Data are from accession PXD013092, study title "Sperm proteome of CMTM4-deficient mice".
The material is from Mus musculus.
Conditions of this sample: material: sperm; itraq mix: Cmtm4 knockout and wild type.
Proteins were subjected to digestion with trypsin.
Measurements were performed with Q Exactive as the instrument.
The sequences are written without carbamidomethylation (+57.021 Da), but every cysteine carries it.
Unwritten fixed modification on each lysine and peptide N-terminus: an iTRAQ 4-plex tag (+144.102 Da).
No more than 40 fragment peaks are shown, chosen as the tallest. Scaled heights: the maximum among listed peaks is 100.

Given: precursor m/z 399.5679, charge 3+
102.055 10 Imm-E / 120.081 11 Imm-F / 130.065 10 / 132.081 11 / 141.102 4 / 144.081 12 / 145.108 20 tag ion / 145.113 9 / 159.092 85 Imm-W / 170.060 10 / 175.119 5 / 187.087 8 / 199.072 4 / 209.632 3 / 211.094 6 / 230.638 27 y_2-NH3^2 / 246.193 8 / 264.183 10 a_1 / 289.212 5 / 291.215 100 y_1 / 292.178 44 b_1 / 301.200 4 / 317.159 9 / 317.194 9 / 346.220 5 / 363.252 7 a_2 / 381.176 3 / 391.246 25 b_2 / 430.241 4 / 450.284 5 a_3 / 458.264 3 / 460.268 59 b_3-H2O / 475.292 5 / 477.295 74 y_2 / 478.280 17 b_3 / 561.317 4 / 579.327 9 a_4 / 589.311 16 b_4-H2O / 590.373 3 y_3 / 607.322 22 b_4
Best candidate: FVSELWK (prob. 0.99)
Bonds covered: 6 of 6 | Observed mass: 1195.682 Da | Residues the ladder does not order: none